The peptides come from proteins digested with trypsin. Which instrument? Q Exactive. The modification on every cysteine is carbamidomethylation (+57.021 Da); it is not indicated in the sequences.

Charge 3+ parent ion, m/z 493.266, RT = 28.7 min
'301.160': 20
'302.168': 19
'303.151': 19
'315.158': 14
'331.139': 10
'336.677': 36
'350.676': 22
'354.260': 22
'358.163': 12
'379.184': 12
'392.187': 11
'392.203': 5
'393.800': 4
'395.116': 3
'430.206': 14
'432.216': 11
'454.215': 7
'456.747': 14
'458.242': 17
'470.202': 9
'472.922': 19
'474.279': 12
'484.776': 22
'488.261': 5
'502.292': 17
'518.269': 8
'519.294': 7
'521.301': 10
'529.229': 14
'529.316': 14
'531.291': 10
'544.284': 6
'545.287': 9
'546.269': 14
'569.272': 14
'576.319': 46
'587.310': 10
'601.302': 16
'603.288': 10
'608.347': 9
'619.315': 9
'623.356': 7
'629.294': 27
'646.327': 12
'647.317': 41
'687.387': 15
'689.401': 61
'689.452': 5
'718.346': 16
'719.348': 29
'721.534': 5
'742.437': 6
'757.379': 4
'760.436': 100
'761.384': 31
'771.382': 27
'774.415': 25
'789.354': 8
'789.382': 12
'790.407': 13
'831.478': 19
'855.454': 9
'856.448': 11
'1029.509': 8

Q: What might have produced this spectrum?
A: RSTSGGTAALGCLVK (0.99)

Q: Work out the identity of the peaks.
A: 760.44 (y7) | 689.40 (y6) | 576.32 (y5) | 647.32 (b7) | 761.38 (a9) | 771.38 (b9-H2O) | 629.29 (b7-H2O) | 350.68 (b8-H2O++) | 831.48 (y8) | 718.35 (b8) | 315.16 (b7-H2O++) | 529.23 (b6-NH3) | 546.27 (b6) | 789.38 (b9) | 432.22 (b4) | 619.32 (a7) | 518.27 (a6) | 519.29 (y4)

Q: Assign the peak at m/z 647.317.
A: Assignment for m/z 647.317: b7, i.e. the first 7 residues (RSTSGGT), charge 1+.

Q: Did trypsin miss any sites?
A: 1 skipped, after R1.

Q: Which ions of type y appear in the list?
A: y4, y5, y6, y7 and y8.

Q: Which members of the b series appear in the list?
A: b4, b6, b7, b8 and b9.